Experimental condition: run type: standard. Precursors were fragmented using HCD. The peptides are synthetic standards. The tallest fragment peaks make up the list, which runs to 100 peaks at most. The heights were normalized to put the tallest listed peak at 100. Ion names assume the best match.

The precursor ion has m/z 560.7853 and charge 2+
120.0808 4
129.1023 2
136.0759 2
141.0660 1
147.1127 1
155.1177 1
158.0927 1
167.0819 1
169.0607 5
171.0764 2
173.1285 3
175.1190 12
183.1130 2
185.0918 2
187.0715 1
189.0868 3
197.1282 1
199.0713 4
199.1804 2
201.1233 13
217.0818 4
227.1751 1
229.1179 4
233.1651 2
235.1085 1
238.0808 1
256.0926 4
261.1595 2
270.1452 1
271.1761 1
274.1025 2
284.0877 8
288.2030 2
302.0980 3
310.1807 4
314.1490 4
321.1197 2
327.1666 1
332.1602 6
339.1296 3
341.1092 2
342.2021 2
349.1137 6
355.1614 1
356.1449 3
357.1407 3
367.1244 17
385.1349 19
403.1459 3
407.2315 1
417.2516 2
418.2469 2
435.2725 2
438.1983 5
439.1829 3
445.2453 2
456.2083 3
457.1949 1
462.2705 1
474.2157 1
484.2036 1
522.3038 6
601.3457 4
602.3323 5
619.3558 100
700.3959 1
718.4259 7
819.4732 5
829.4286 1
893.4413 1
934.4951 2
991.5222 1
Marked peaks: 120.0808: Imm-F, 158.0927: y1-NH3, 167.0819: internal PS-H2O, 169.0607: b2-H2O, 173.1285: internal TV-CO, 175.1190: y1, 183.1130: internal TV-H2O, 185.0918: internal PS, 187.0715: b2, 189.0868: internal DT-CO, 197.1282: internal VP, 199.0713: internal DT-H2O, 201.1233: internal TV, 217.0818: internal DT, 233.1651: internal FL-CO, 235.1085: internal SF, 261.1595: internal FL, 271.1761: y2-NH3, 274.1025: a3, 284.0877: b3-H2O, 288.2030: y2, 302.0980: b3, 310.1807: y5(2+), 314.1490: internal PSF-H2O, 332.1602: internal PSF, 385.1349: b4-H2O, 403.1459: b4, 418.2469: y3-NH3, 435.2725: y3, 445.2453: internal PSFL, 484.2036: b5-H2O, 522.3038: y4, 601.3457: y5-H2O, 602.3323: y5-NH3, 619.3558: y5, 718.4259: y6, 819.4732: y7, 934.4951: y8, 991.5222: y9
Best match: EGDTVPSFLR, almost certain
Molecular formula: C49H77N13O17; Theoretical neutral mass: 1119.5560 Da; Error: +0.0 ppm; Share of listed intensity explained: 74%; Observed mass: 1119.556 Da